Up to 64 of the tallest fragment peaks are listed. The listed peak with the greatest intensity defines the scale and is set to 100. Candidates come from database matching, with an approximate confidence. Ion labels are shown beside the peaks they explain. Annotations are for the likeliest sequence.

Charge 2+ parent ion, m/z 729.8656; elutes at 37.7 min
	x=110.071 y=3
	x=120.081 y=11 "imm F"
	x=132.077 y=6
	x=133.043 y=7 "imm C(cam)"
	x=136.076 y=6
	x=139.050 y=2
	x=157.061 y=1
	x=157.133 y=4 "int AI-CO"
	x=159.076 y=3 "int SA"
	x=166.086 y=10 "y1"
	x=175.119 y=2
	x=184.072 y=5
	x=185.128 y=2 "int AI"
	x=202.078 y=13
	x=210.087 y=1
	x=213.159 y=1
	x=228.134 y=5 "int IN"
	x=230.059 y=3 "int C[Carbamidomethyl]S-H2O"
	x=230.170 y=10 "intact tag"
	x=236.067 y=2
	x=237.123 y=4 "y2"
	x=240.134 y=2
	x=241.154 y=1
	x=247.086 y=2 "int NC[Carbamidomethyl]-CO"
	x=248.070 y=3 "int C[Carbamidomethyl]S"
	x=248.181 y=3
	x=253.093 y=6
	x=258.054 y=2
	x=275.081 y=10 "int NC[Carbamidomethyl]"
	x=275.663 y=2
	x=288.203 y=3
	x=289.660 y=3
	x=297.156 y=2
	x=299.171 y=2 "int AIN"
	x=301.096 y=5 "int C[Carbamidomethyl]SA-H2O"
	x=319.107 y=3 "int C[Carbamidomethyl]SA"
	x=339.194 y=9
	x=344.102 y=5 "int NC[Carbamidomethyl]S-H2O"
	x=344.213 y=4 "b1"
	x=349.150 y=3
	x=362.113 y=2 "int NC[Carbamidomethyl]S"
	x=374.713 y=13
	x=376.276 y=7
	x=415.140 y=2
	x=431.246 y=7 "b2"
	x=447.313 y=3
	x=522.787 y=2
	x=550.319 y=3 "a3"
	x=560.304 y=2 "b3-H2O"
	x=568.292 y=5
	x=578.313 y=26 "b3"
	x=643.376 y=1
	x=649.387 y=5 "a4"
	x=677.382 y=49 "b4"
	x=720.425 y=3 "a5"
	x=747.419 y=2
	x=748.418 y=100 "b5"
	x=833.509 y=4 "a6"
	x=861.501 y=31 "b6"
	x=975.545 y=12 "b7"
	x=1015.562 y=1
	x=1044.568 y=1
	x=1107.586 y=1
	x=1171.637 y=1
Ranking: {"[TMT6plex]-NSFVAINC[Carbamidomethyl]SAF": "very strong, 99%"}
Modifications: a TMT 6/10/11-plex tag on the N-terminus and carbamidomethylation on C8; Chemical formula: C62[13C]4H100N15[15N]O19S; Calculated monoisotopic mass: 1457.7176 Da; Error: -0.6 ppm; Measured neutral mass: 1457.717 Da; Residues whose order the peaks leave open: C8-S9

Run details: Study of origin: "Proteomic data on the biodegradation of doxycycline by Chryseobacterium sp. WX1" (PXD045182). In terms of species, the sample is from Chryseobacterium sp. P567. Recorded for this sample: strain: WX1; material: cells; time: 24 h; medium: doxycycline degradation medium. Proteolysis was carried out with trypsin. Recorded with HCD fragmentation (instrument: Orbitrap Exploris 480).